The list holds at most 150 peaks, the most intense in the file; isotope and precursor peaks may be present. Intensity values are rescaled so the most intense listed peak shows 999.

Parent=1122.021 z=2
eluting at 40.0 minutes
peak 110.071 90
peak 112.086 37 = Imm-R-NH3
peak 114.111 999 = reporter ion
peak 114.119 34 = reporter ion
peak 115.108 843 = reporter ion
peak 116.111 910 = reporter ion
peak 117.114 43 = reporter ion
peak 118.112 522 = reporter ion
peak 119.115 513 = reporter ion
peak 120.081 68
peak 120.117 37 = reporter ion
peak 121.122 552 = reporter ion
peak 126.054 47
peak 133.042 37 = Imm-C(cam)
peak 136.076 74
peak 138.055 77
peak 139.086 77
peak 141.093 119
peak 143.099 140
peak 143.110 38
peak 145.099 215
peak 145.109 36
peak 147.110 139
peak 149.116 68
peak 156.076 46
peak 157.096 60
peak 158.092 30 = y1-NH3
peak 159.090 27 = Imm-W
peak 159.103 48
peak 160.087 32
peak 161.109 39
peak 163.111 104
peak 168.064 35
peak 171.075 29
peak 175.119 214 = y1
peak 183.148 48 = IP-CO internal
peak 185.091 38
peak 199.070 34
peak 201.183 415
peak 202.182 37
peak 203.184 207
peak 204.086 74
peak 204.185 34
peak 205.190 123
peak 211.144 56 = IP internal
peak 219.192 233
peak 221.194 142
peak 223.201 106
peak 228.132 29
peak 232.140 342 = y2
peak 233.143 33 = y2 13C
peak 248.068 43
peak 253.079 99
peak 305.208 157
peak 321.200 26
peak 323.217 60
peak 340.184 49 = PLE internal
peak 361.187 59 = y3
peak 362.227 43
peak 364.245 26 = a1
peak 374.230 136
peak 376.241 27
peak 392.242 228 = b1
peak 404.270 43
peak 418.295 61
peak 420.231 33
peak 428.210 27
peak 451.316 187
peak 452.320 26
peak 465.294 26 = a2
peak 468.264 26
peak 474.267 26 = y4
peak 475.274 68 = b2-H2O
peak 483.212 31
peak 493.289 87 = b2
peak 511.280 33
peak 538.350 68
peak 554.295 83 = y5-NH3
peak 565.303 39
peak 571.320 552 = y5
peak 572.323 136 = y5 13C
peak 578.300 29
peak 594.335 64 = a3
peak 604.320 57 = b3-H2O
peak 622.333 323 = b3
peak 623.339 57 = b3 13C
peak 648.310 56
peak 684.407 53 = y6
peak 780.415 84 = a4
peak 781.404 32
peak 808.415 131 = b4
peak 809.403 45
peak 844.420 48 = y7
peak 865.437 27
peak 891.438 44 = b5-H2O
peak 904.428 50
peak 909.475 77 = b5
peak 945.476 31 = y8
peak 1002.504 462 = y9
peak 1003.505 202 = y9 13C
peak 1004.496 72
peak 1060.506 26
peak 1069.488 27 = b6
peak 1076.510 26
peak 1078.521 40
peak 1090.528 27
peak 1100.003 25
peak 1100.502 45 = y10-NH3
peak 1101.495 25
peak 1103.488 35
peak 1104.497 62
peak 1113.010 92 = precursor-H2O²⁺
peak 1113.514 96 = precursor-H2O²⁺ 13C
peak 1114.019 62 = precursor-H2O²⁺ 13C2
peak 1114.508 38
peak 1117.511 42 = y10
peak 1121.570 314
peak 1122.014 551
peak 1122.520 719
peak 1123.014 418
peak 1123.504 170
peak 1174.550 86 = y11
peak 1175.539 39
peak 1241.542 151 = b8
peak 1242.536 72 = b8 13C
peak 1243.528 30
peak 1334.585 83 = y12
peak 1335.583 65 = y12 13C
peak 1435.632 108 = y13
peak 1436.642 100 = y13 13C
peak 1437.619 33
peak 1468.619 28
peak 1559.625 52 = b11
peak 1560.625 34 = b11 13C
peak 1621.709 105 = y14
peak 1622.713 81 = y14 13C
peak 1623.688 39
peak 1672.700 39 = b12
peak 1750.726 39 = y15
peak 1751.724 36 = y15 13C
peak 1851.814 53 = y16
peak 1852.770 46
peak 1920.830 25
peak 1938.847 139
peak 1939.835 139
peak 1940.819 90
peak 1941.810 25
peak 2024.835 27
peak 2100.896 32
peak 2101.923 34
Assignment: [iTRAQ8plex]-STEWTC[Carbamidomethyl]GDGTC[Carbamidomethyl]IPLEGR - high, 99%
Modifications: an iTRAQ 8-plex tag on the N-terminus, carbamidomethylation on C6 and carbamidomethylation on C11
Formula: C86[13C]7H147N26[15N]O33S2
Theoretical neutral mass: 2242.0301 Da
Matched intensity: 56%
Neutral mass: 2242.027 Da
Cleavage: one end was not made by the enzyme
Residues whose order the peaks leave open: none

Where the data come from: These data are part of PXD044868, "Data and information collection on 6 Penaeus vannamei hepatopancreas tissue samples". The sample analysed here came from Penaeus vannamei. Experimental condition: material: hepatopancreas; treatment: white spot syndrome virus infection; time: 12 h post infection. The enzyme used for digestion was trypsin. The peptides were measured on Q Exactive HF.